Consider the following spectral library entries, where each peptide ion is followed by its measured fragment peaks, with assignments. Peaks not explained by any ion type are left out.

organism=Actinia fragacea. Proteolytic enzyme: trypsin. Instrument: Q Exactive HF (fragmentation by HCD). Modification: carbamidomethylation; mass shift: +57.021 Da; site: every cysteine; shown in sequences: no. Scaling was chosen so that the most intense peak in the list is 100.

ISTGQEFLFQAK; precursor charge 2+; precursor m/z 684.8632
101.072 11 immonium Q
120.081 14 immonium F
129.103 100 y1-H2O+
147.113 9 y1+
159.077 6 int. TG
173.129 22 a2+
183.113 8 b2-H2O+
186.088 10 int. GQ
189.087 7 int. ST
201.124 22 b2+
218.151 16 y2+
276.135 7 int. FQ
284.161 10 b3-H2O+
287.135 8 int. TGQ
329.182 9 y3-NH3+
346.209 16 y3+
493.278 33 y4+
496.764 7 y8-H2O++
575.799 6 y10-H2O++
576.299 6 y10-H2O++ iso1
606.362 21 y5+
753.429 30 y6+
882.472 36 y7+
1010.531 7 y8+
1067.552 28 y9+
1168.597 19 y10+
1255.631 18 y11+
Match probability: 99%